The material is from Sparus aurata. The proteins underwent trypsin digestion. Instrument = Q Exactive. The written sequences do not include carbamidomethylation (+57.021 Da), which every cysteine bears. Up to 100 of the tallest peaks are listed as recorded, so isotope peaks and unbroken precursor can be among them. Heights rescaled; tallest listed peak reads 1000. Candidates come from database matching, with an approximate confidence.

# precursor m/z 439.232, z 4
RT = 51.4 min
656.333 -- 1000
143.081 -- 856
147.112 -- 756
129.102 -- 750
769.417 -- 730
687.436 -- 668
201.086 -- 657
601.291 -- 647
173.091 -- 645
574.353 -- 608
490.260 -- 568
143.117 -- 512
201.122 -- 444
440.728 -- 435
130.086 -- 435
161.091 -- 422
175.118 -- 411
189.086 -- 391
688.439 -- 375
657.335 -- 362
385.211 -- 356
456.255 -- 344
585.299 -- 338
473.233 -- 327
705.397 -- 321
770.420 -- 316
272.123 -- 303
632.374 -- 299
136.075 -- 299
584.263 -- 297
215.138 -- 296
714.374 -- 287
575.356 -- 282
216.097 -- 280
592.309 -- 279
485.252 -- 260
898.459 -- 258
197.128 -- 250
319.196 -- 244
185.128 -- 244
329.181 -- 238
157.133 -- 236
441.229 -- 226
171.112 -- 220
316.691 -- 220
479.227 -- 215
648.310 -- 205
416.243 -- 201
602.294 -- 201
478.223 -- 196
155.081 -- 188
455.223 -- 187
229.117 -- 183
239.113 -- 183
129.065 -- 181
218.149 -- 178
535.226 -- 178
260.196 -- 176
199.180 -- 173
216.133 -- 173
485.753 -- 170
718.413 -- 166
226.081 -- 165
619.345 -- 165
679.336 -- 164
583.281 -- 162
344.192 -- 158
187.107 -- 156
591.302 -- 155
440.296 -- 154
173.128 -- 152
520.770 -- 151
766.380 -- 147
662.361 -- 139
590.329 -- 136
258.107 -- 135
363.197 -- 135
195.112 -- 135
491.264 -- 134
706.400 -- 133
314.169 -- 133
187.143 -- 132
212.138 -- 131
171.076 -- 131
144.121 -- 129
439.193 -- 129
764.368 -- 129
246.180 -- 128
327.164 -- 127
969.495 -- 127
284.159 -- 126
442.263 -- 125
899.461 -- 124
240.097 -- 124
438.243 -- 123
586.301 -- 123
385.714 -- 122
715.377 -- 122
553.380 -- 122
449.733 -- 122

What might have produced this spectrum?
KSQEQLAAELAEHTAK
Confidence in the match: secure

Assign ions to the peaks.
129.102 is y1-H2O | 130.086 is y1-NH3 | 147.112 is y1 | 201.122 is y2-NH3 | 216.133 is b2 | 218.149 is y2 | 272.123 is int AAE | 314.169 is int AEL | 319.196 is y3 | 327.164 is b3-NH3 | 344.192 is b3 | 385.211 is y7^2 | 385.714 is y7^2 iso1 | 438.243 is y4-H2O | 439.193 is int AEHT | 449.733 is y8^2 | 455.223 is b4-H2O | 456.255 is y4 | 473.233 is b4 | 485.252 is y9^2 | 485.753 is y9^2 iso1 | 520.770 is y10^2 | 583.281 is b5-H2O | 584.263 is b5-NH3 | 585.299 is y5 | 586.301 is y5 iso1 | 601.291 is b5 | 602.294 is b5 iso1 | 656.333 is y6 | 657.335 is y6 iso1 | 714.374 is b6 | 715.377 is b6 iso1 | 769.417 is y7 | 770.420 is y7 iso1 | 898.459 is y8 | 899.461 is y8 iso1 | 969.495 is y9

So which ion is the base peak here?
The peak at m/z 656.333 is y6: the last 6 residues (AEHTAK), charge 1+.

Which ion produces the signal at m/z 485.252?
The peak at m/z 485.252 is the ion y9^2, which here means the last 9 residues (AELAEHTAK), charge 2+.

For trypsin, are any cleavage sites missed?
Number missed: 1, directly after K1.